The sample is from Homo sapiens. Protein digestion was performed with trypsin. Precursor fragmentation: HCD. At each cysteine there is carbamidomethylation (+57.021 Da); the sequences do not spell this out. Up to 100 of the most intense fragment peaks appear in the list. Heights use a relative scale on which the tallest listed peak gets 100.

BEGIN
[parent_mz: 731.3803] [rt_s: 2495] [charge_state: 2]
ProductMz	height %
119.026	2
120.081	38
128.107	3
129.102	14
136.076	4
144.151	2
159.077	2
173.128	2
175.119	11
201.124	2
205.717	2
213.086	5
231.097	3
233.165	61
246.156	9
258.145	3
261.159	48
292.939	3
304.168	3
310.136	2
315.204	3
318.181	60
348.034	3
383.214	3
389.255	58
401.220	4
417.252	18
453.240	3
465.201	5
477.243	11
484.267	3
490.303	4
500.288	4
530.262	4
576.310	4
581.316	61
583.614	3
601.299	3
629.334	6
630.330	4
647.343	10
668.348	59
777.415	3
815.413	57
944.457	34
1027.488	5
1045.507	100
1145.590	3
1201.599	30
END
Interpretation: FLGVTQ(+0.98)FSPTHAR
Match probability: 0.99
Modifications: deamidation on Q6
Precursor mass error: +3.3 ppm
Intensity explained: 89%
Species: Homo sapiens
Order taken from the database: F1-L2
Explained peaks:
120.081,immonium F
173.128,int VT-CO
175.119,y1
201.124,int VT
213.086,int TQ(+0.98)-H2O
231.097,int TQ(+0.98)
233.165,a2
246.156,y2
258.145,int GVT
261.159,b2
318.181,b3
383.214,y3
389.255,a4
417.252,b4
465.201,int TQ(+0.98)FS
484.267,y4
500.288,b5-H2O
581.316,y5
601.299,y11++
629.334,b6-H2O
647.343,b6
668.348,y6
815.413,y7
944.457,y8
1027.488,y9-H2O
1045.507,y9
1201.599,y11